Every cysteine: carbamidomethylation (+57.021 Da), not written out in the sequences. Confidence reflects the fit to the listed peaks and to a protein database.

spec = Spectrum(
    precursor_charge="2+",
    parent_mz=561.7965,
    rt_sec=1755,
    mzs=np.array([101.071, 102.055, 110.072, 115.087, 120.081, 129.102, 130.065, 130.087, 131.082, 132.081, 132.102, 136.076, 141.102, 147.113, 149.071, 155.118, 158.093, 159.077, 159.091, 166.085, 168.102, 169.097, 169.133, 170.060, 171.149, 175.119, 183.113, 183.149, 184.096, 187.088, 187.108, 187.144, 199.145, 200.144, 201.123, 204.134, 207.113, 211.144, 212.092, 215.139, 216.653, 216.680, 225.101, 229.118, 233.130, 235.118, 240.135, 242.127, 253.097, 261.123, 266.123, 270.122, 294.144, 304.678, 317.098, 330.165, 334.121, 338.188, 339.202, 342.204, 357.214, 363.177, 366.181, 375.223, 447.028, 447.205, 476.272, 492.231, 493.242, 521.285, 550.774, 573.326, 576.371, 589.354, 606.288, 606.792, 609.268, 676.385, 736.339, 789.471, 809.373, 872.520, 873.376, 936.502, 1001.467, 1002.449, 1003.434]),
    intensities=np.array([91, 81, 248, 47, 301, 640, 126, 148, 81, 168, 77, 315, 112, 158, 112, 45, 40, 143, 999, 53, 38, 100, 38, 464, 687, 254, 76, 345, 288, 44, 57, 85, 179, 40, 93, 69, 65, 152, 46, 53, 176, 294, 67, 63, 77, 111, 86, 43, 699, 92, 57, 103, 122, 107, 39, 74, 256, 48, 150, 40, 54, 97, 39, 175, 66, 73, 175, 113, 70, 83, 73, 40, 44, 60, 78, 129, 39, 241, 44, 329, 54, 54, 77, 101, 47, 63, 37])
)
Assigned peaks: 129.102 y1-H2O+, 130.087 y1-NH3+, 147.113 y1+, 159.091 W immonium, 270.122 b2-CH4SO+, 334.121 b2+, 357.214 y2-H2O+, 375.223 y2+, 447.205 b3+, 476.272 y3+, 589.354 y4+, 676.385 y5+, 789.471 y6+, 936.502 y7+
Top hit: WM[+15.9949]LSLTK[+100.0160]K - almost certain
Formula: C51H83N11O15S
Mass error: -0.6 ppm
Explained intensity: 29%
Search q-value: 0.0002
Protein: 2',3'-cyclic-nucleotide 3'-phosphodiesterase (Cnp, P16330)
Position in protein: 379-386
Taxon: Mus musculus
Residues whose order the peaks leave open: none

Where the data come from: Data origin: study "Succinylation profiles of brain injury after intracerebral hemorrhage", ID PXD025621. This one is from Mus musculus. Sample details: strain: C57BL/6; material: brain tissue; treatment: sham (saline injection); time: 3 days after surgery; extract: succinyllysine-enriched peptides. The protease used was trypsin. The mass spectrometer used was Q Exactive HF, with HCD as the fragmentation method.